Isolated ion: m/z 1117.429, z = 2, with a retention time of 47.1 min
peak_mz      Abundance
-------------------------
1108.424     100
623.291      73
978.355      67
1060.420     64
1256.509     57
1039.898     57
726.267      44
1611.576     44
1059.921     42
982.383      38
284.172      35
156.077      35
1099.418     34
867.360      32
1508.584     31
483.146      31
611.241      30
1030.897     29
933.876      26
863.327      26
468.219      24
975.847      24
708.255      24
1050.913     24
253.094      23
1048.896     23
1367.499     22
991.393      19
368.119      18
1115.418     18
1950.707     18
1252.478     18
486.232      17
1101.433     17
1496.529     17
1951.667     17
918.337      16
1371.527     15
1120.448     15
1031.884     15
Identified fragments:
156.077 → y1
253.094 → b2
284.172 → y2
368.119 → b3
468.219 → y4-H2O
483.146 → b4
486.232 → y4
611.241 → b5
623.291 → y5
708.255 → b6-H2O
726.267 → b6
863.327 → b7
867.360 → y7
918.337 → b15++
933.876 → y15++
975.847 → b16++
978.355 → b8
982.383 → y8
991.393 → y16++
1030.897 → b17-H2O++
1039.898 → b17++
1050.913 → y17-H2O++
1059.921 → y17++
1060.420 → y17++ M+1
1101.433 → y9-H2O
1108.424 → precursor-H2O++
1115.418 → b9
1252.478 → b10
1256.509 → y10
1367.499 → b11
1371.527 → y11
1496.529 → b12
1508.584 → y12
1611.576 → b13
1950.707 → b16
Candidate: DHDDKDHDHHDEDHSDKH
Reliability: 0.99
Next best: none
PTMs: none | Chemical formula: C88H120N32O38 | Calculated mass: 2232.8441 Da | Explained intensity: 92% | Backbone bonds with an ion: 17 of 17 | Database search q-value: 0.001 | Residues the ladder does not order: none

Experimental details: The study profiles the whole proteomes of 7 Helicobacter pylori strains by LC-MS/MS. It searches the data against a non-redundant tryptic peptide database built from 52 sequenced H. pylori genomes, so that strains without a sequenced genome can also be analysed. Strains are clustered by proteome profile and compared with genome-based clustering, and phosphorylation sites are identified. Sample conditions: organism: Helicobacter pylori. Digestion protease: trypsin.